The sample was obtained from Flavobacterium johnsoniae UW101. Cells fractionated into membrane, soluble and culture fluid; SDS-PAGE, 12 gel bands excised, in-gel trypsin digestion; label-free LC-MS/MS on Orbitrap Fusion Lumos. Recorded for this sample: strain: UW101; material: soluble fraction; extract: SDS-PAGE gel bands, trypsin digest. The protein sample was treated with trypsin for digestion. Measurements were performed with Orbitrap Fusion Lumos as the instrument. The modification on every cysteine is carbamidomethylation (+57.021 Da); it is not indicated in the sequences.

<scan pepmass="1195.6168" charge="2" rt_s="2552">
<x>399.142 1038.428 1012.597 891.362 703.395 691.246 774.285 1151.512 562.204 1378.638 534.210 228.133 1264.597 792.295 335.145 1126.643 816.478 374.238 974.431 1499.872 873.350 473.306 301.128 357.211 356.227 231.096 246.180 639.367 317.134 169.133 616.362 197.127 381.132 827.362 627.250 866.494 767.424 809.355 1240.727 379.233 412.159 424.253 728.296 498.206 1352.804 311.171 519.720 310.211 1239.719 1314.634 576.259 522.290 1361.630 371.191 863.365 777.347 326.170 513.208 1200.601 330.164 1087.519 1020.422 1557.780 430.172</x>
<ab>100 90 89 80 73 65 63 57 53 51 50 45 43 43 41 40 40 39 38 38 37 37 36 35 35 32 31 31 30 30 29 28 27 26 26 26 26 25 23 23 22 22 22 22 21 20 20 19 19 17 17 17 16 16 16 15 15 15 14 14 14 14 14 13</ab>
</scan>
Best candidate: MNH[Oxidation]YETVFILNPVLSE[Methyl]VQVK, probability 50%; alternatively M[Oxidation]NHYETVFILNPVLSE[Methyl]VQVK, probability 40%
Same sequence; the site is what is uncertain.
Taxon: Flavobacterium johnsoniae
Annotation, assuming the first:
ion	m/z
int(PV-CO)	169.133
int(PV)	197.127
int(LN)	228.133
int(ET)	231.096
y2	246.180
int(PVL)	310.211
int(NPV)	311.171
int(ETV)	330.164
y3-H2O	356.227
y3-NH3	357.211
int(E[Methyl]VQ)	371.191
y3	374.238
b3-H2O	381.132
b3	399.142
int(LNPV)	424.253
y4	473.306
a4	534.210
b4	562.204
y5	616.362
int(PVLSE[Methyl]V)	639.367
b5	691.246
y6	703.395
b6-H2O	774.285
b6	792.295
y7	816.478
a7	863.365
b7-H2O	873.350
b7	891.362
y9	1012.597
b8-H2O	1020.422
b8	1038.428
y10	1126.643
b9	1151.512
y11	1239.719
y11 iso1	1240.727
b10	1264.597
y12	1352.804
b11	1378.638
y13	1499.872